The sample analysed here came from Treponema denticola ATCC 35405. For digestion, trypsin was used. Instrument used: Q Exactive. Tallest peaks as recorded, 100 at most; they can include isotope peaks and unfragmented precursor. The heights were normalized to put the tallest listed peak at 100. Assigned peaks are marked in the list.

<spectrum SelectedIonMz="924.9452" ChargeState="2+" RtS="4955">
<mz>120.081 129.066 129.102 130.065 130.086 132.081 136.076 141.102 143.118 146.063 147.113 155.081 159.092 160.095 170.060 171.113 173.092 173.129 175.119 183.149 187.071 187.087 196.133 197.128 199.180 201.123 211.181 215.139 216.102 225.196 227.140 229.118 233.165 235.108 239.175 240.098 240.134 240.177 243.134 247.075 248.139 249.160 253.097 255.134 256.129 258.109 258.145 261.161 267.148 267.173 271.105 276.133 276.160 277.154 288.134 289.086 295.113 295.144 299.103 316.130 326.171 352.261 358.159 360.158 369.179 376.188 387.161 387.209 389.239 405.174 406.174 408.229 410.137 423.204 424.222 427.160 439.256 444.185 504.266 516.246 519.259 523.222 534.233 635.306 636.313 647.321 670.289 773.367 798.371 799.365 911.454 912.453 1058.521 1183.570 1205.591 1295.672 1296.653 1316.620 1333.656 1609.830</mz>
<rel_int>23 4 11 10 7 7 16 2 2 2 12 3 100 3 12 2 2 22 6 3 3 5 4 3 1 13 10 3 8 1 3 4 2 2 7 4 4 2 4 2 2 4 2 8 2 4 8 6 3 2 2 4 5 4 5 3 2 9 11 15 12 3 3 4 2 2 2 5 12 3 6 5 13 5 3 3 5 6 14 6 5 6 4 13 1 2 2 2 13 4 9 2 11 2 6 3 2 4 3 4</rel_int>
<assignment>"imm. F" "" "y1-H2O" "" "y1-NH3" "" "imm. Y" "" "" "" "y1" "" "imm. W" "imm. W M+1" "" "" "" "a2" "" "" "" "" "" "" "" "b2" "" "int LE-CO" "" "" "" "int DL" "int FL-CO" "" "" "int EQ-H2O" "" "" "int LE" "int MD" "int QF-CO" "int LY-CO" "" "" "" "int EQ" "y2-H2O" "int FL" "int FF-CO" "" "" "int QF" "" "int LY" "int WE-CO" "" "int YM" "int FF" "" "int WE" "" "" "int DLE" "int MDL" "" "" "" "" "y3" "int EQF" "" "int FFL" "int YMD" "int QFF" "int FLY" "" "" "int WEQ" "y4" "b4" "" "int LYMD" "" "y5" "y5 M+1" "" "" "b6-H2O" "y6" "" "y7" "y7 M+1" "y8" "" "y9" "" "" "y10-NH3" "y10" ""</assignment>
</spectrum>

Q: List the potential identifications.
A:
1. SLWEQFFLYMDLEK | 99%

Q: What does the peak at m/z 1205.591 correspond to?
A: m/z 1205.591 = y9; the last 9 residues (FFLYMDLEK), charge 1+.

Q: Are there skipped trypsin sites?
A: None.

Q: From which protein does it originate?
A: DUF4139 domain-containing protein (TDE_1089, Q73NR3), residues 209 to 222.